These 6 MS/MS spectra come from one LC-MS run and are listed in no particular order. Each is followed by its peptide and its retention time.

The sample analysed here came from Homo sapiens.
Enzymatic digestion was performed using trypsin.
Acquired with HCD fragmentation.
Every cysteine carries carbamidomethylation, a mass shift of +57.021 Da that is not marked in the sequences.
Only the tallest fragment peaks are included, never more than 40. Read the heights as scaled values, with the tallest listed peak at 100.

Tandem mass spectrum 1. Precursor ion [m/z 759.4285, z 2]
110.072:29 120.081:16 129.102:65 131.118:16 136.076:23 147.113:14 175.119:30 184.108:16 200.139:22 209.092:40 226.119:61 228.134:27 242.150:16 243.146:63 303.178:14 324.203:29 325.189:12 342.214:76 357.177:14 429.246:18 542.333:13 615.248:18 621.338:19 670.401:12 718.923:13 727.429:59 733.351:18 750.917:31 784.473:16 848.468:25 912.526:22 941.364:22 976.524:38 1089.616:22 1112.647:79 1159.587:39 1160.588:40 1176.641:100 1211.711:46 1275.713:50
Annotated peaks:
- y1 +R, 175.119
- y5, 621.338
- y7 +NL, 848.468
- y8 +Q, 976.524
- y9 +L, 1089.616
- y10 +S, 1176.641
- y11 +V, 1275.713
- b2 +NK, 243.146
- b3 +V, 342.214
- b4 +S, 429.246
- b5 +L, 542.333
- y7-64, 784.473
- y8-64, 912.526
- y10-64, 1112.647
- y11-64, 1211.711
- b2-17, 226.119
- b3-18, 324.203
- b3-17, 325.189
- prec-64^2, 727.429
- prec-17^2, 750.917
- int. NL-28, 200.139
- int. NL, 228.134
- int. LQ, 242.150
Best match: NKVSLQNLSM(+15.99)VLR
Confidence: 99%
Could also be: none
RT (min): 41.2

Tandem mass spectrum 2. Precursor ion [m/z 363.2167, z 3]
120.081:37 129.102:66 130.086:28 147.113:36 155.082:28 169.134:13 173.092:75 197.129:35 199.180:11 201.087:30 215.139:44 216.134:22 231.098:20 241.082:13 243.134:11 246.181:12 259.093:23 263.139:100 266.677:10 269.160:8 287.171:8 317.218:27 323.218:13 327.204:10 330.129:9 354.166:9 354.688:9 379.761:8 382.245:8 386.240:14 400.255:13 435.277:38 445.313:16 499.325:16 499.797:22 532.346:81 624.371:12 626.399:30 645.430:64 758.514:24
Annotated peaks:
- y1 +K, 147.113
- y2 +V, 246.181
- y3 +A, 317.218
- y4 +K, 445.313
- y5 +S, 532.346
- y5^2, 266.677
- y6 +L, 645.430
- y6^2, 323.218
- y7 +L, 758.514
- y7^2, 379.761
- b2 +AE, 201.087
- b3 +E, 330.129
- y1-18, 129.102
- y1-17, 130.086
- y8-18^2, 435.277
- y9-18^2, 499.797
- a2, 173.092
- int. EL-28, 215.139
- int. SK, 216.134
- int. EE-28, 231.098
- int. EE-18, 241.082
- int. EL, 243.134
- int. EE, 259.093
- int. SKA-18, 269.160
- int. SKA, 287.171
- int. SKAV, 386.240
- int. LSKA, 400.255
Best match: AEELLSKAVK
Confidence: 99%
Could also be: none
RT (min): 21.7

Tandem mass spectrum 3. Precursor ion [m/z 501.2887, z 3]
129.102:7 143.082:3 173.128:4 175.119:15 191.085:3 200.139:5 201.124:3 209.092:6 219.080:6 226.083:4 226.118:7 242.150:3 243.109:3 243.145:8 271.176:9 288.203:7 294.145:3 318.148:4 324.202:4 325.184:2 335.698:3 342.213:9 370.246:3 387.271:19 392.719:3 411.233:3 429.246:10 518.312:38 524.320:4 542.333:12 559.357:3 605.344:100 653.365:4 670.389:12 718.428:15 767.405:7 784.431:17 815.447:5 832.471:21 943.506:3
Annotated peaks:
- y1 +R, 175.119
- y2 +L, 288.203
- y3 +V, 387.271
- y4 +M, 518.312
- y5 +S, 605.344
- y6 +L, 718.428
- y7 +N, 832.471
- b2 +NK, 243.145
- b3 +V, 342.213
- b4 +S, 429.246
- b5 +L, 542.333
- b6 +Q, 670.389
- b6^2, 335.698
- b7 +N, 784.431
- b7^2, 392.719
- y2-17, 271.176
- y3-17, 370.246
- y7-17, 815.447
- y8-17, 943.506
- b2-17, 226.118
- b3-18, 324.202
- b3-17, 325.184
- b4-18, 411.233
- b5-18, 524.320
- b6-17, 653.365
- b7-17, 767.405
- int. SL-28, 173.128
- int. SM-28, 191.085
- int. SL, 201.124
- int. SM, 219.080
- int. LQ, 242.150
- int. QN, 243.109
- int. SMV, 318.148
Best match: NKVSLQNLSMVLR
Confidence: 98%
Could also be: none
RT (min): 42.6

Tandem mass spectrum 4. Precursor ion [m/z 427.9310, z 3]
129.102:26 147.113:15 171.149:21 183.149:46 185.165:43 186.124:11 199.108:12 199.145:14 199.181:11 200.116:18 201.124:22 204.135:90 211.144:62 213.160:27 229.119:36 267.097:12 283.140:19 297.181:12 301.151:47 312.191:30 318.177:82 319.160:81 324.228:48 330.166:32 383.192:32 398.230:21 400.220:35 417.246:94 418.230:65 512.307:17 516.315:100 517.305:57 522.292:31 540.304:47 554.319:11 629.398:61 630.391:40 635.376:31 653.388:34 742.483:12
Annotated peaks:
- y1 +K, 147.113
- y2 +G, 204.135
- y3 +N, 318.177
- y4 +V, 417.246
- y5 +V, 516.315
- y6 +L, 629.398
- y7 +L, 742.483
- b2 +VE, 229.119
- b3 +T, 330.166
- b5 +PL, 540.304
- b6 +L, 653.388
- y1-18, 129.102
- y2-18, 186.124
- y3-17, 301.151
- y4-17, 400.220
- b5-18, 522.292
- b6-18, 635.376
- a2, 201.124
- a5, 512.307
- int. VV-28, 171.149
- int. PL-28, 183.149
- int. LV-28, 185.165
- int. TP, 199.108
- int. VV, 199.145
- int. PL, 211.144
- int. LV, 213.160
- int. TPL, 312.191
- int. PLL, 324.228
Best match: VETPLLLVVNGK
Confidence: 99%
Could also be: none
RT (min): 47.2

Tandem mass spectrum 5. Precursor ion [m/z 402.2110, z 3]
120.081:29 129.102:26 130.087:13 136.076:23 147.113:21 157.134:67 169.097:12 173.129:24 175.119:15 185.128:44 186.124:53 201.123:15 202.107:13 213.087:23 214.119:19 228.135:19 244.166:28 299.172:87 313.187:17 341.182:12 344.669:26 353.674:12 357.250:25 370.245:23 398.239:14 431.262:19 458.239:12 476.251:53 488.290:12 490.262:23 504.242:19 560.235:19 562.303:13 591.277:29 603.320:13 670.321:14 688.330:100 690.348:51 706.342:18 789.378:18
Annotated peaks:
- y1 +K, 147.113
- y2 +P, 244.166
- y6, 706.342
- y6^2, 353.674
- b2 +AL, 185.128
- b3 +N, 299.172
- b4 +V, 398.239
- y1-18, 129.102
- y1-17, 130.087
- y3-18, 313.187
- y4-18, 476.251
- y5-18, 591.277
- y6-18, 688.330
- y6-18^2, 344.669
- y7-18, 789.378
- a2, 157.134
- a4, 370.245
- int. VT-28, 173.129
- int. NV-28, 186.124
- int. VT, 201.123
- int. PD, 213.087
- int. NV, 214.119
- int. LN, 228.135
- int. PDYSP, 560.235
- immonium Y, 136.076
Best match: ALNVTPDYSPK
Confidence: 99%
Could also be: none
RT (min): 22.5

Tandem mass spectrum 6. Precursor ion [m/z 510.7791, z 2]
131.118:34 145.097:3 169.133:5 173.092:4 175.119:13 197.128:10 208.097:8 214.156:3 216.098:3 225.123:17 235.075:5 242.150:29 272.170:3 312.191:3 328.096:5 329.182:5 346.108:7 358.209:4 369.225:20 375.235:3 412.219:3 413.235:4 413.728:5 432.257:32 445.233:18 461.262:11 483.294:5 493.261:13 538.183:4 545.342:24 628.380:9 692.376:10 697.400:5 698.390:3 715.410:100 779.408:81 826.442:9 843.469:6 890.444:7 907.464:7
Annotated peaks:
- y1 +R, 175.119
- y3 +SL, 375.235
- y4 +G, 432.257
- y5 +L, 545.342
- y6 +M(+15.99), 692.376
- y7 +S, 779.408
- y8 +Q, 907.464
- b2 +LQ, 242.150
- b3 +S, 329.182
- y3-17, 358.209
- y6-64, 628.380
- y7-64, 715.410
- y8-64, 843.469
- y8-17, 890.444
- y8-18^2, 445.233
- b2-17, 225.123
- b4-64, 412.219
- a2, 214.156
- int. QS, 216.098
- int. SM(+15.99), 235.075
Best match: LQSM(+15.99)LGSLR
Confidence: 99%
Could also be: none
RT (min): 23.5